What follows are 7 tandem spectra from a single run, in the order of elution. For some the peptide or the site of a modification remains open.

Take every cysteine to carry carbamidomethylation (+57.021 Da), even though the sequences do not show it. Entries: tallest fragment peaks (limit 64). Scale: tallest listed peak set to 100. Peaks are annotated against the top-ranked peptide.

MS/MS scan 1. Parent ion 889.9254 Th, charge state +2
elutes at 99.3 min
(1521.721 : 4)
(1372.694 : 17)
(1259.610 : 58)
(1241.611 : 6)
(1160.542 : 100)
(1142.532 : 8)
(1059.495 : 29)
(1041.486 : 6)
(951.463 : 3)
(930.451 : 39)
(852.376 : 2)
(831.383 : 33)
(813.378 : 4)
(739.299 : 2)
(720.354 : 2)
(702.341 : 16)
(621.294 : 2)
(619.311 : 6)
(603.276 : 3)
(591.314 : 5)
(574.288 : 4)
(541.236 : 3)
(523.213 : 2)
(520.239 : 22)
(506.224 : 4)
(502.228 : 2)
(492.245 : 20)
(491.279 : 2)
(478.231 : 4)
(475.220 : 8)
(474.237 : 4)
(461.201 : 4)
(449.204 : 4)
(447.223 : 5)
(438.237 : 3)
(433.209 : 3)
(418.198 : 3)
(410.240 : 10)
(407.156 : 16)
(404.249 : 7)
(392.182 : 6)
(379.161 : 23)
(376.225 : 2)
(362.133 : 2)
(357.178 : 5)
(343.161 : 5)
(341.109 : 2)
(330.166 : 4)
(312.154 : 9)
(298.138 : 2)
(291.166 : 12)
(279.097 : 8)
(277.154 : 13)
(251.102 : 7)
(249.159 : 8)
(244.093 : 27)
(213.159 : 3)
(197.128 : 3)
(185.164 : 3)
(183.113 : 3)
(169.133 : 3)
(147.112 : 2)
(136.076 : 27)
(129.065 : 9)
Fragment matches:
* 147.112 = y(1) +K
* 291.166 = y(3) +GS
* 404.249 = y(4) +L
* 491.279 = y(5) +S
* 702.341 = y(8) +N(-nh3)GG
* 831.383 = y(9) +E
* 930.451 = y(10) +V
* 1059.495 = y(11) +E
* 1160.542 = y(12) +T
* 1259.610 = y(13) +V
* 1372.694 = y(14) +L
* 129.065 = b(2) +GA
* 244.093 = b(3) +D
* 407.156 = b(4) +Y
* 520.239 = b(5) +L
* 619.311 = b(6) +V
* 720.354 = b(7) +T
* 813.378 = y(9)-H2O
* 1041.486 = y(11)-H2O
* 1142.532 = y(12)-H2O
* 502.228 = b(5)-H2O
* 379.161 = a(4)
* 492.245 = a(5)
* 591.314 = a(6)
* 185.164 = int LV-CO
* 213.159 = int LV
* 249.159 = int YL-CO
* 251.102 = int DY-CO
* 277.154 = int YL
* 279.097 = int DY
* 312.154 = int VTE-H2O
* 330.166 = int VTE
* 341.109 = int EN(-nh3)GG
* 376.225 = int YLV
* 392.182 = int DYL
* 136.076 = imm Y
Top candidate: GADYLVTEVEN(-nh3)GGSLGSK (prob. 70%) / another sequence or form (prob. 30%)

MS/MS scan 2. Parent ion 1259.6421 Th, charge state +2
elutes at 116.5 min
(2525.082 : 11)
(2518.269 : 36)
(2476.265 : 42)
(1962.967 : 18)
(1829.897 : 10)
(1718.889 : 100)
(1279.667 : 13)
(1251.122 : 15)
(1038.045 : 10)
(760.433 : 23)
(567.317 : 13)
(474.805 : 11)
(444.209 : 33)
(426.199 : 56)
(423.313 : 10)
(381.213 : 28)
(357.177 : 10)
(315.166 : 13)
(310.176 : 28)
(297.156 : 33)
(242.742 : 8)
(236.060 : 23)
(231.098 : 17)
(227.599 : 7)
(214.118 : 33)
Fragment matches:
* 310.176 = y(2) +YK
* 381.213 = y(3) +A
* 567.317 = y(5) +SV
* 1718.889 = y(15)
* 1038.045 = y(18)++ +LNE
* 214.118 = b(2) +(carb)-AV
* 315.166 = b(3) +T
* 444.209 = b(4) +E
* 297.156 = b(3)-H2O
* 426.199 = b(4)-H2O
* 1251.122 = precursor-NH3++
* 2518.269 = precursor
* 231.098 = int TE
* 357.177 = int ELN
Top candidate: (carb)-AVTELNEPLSNEDRNLLSVAYK (prob. 40%) / another sequence or form (prob. 60%)

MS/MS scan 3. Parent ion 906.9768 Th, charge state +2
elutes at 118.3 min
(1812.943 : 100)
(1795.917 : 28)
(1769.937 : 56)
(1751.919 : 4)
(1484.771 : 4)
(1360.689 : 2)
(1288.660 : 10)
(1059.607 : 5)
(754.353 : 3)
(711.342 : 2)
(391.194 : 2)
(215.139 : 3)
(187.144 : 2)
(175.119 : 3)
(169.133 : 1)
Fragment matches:
* 175.119 = y(1) +R
* 391.194 = y(3) +SE
* 1059.607 = y(9)
* 1360.689 = y(12) +EGD
* 754.353 = b(7)
* 1812.943 = precursor
Top candidate: (carb)-GPVREGDVLTLLESER (prob. 35%) / another sequence or form (prob. 65%)

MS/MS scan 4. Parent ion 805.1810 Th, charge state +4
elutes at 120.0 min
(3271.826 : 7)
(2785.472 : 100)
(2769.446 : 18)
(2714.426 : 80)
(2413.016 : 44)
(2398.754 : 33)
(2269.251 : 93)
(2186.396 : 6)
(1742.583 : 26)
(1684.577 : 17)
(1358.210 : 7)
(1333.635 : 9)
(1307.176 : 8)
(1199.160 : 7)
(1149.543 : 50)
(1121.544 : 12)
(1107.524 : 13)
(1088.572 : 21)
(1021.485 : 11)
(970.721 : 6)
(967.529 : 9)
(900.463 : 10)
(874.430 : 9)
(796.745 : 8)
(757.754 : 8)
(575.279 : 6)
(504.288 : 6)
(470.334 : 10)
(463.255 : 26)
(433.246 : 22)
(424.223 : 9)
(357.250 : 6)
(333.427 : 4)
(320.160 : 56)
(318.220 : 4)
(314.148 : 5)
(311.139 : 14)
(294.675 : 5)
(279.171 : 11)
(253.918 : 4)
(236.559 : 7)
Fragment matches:
* 357.250 = y(3) +PIK
* 470.334 = y(4) +L
* 2269.251 = y(19)
* 1199.160 = y(20)++ +Q
* 2714.426 = y(23) +TSE
* 2785.472 = y(24) +A
* 320.160 = b(2) +(carb)-YL
* 433.246 = b(3) +I
* 504.288 = b(4) +A
Top candidate: (carb)-YLIATSEQPIAALHRDEWLRPEDLPIK (prob. 40%) / another sequence or form (prob. 60%)

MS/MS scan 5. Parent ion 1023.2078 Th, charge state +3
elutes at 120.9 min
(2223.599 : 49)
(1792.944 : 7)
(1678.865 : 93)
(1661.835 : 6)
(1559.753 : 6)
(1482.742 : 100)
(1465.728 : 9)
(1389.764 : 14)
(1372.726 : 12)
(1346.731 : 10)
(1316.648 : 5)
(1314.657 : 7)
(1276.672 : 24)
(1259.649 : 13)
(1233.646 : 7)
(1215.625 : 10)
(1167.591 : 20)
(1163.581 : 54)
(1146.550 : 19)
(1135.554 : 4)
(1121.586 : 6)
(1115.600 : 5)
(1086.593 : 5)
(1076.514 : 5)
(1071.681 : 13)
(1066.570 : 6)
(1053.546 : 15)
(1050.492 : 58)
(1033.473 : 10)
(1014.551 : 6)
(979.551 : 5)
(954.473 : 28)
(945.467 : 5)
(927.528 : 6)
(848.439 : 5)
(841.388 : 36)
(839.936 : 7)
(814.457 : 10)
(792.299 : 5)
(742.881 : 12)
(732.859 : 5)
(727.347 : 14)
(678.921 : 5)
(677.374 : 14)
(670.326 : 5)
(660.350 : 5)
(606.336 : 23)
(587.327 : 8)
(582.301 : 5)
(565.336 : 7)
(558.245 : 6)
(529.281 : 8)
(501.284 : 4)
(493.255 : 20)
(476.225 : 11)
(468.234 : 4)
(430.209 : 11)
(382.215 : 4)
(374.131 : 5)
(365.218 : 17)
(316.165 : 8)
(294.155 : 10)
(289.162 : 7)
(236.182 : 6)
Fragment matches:
* 670.326 = y(7)
* 727.347 = y(8) +G
* 841.388 = y(9) +N
* 954.473 = y(10) +I
* 1053.546 = y(11) +V
* 1167.591 = y(12) +N
* 1314.657 = y(13) +F
* 1482.742 = y(15) +PA
* 1678.865 = y(17) +PV
* 839.936 = y(17)++
* 294.155 = b(2) +(carb)-HI
* 493.255 = b(4) +AQ
* 606.336 = b(5) +L
* 677.374 = b(6) +A
* 848.439 = b(8) +GN
* 468.234 = b(9)++ +S
* 1050.492 = b(10) +D
* 1163.581 = b(11) +L
* 582.301 = b(11)++
* 1276.672 = b(12) +I
* 1389.764 = b(13) +L
* 1465.728 = y(15)-NH3
* 1661.835 = y(17)-NH3
* 476.225 = b(4)-NH3
* 660.350 = b(6)-NH3
* 1033.473 = b(10)-NH3
* 1146.550 = b(11)-NH3
* 1259.649 = b(12)-NH3
* 1372.726 = b(13)-NH3
* 316.165 = int PAF
* 365.218 = int PVPA
* 374.131 = int GNSD
* 430.209 = int PAFN
* 529.281 = int PAFNV
Top candidate: (carb)-HIAQLAGNSDLILPVPAFNVINGGSHAGNK (prob. 75%) / another sequence or form (prob. 25%)

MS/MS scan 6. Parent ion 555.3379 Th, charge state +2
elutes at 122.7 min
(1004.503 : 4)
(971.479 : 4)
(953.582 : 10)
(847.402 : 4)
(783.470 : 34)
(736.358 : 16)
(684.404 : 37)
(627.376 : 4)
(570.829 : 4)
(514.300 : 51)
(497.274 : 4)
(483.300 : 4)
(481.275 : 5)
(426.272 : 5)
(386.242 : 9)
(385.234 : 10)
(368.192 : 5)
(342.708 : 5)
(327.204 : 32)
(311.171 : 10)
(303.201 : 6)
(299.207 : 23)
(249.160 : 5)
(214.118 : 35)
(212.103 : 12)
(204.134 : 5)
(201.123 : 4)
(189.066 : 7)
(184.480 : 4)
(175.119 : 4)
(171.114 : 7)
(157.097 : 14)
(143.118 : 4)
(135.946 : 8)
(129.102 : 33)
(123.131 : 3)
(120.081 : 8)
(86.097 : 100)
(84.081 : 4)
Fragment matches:
* 204.134 = y(2) +GK
* 303.201 = y(3) +V
* 514.300 = y(5) +PN
* 627.376 = y(6) +L
* 684.404 = y(7) +G
* 342.708 = y(7)++
* 783.470 = y(8) +V
* 953.582 = y(10) +GI
* 157.097 = b(1) +(carb)-I
* 214.118 = b(2) +G
* 327.204 = b(3) +I
* 426.272 = b(4) +V
* 483.300 = b(5) +G
* 497.274 = y(5)-NH3
* 129.102 = a(1)
* 299.207 = a(3)
* 143.118 = int GI-CO
* 171.114 = int GI
* 212.103 = int PN
* 311.171 = int PNV
* 368.192 = int PNVG
* 84.081 = imm K-NH3
* 86.097 = imm L/I
Top candidate: (carb)-IGIVGLPNVGK (prob. 90%)
Error: +0.7 ppm; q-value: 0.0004

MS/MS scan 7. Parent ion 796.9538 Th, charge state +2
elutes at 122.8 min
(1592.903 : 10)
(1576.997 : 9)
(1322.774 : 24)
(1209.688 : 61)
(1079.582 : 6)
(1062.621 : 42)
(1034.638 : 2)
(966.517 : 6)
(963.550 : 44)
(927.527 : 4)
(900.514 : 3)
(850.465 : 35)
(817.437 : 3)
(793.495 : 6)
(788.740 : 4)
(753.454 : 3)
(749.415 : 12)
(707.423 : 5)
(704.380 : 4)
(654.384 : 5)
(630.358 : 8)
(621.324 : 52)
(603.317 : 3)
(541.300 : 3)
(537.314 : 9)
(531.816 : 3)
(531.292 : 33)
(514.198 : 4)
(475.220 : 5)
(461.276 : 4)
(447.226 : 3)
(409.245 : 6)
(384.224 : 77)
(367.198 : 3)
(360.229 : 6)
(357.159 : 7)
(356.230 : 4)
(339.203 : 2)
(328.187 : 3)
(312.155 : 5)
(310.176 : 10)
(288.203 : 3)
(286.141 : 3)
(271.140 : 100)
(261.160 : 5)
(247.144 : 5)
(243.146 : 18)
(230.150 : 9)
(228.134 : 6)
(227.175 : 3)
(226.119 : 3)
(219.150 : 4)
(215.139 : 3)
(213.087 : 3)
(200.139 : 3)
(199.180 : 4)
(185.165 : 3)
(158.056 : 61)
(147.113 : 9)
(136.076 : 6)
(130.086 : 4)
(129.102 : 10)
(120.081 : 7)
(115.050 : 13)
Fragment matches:
* 147.113 = y(1) +K
* 310.176 = y(2) +Y
* 409.245 = y(3) +V
* 621.324 = y(5) +PD
* 749.415 = y(6) +K
* 850.465 = y(7) +T
* 963.550 = y(8) +I
* 1062.621 = y(9) +V
* 531.816 = y(9)++
* 1209.688 = y(10) +F
* 1322.774 = y(11) +L
* 158.056 = b(1) +(carb)-N
* 271.140 = b(2) +I
* 384.224 = b(3) +L
* 531.292 = b(4) +F
* 630.358 = b(5) +V
* 129.102 = y(1)-H2O
* 130.086 = y(1)-NH3
* 603.317 = y(5)-H2O
* 367.198 = b(3)-NH3
* 243.146 = a(2)
* 356.230 = a(3)
* 1592.903 = precursor
* 199.180 = int IL-CO
* 213.087 = int PD
* 215.139 = int IT
* 219.150 = int FV-CO
* 227.175 = int IL
* 230.150 = int TK
* 247.144 = int FV
* 261.160 = int LF
* 312.155 = int PDV
* 360.229 = int LFV
* 461.276 = int FVIT
* 475.220 = int PDVY
* 120.081 = imm F
* 136.076 = imm Y
Top candidate: (carb)-NILFVITKPDVYK (prob. 85%) / another sequence or form (prob. 15%)
Error: -2.7 ppm; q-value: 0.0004

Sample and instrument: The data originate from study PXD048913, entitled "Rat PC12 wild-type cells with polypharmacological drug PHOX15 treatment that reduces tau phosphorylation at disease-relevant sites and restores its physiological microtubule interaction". Biological source: Rattus norvegicus. Enzymatic digestion was performed using trypsin. Acquired on Q Exactive.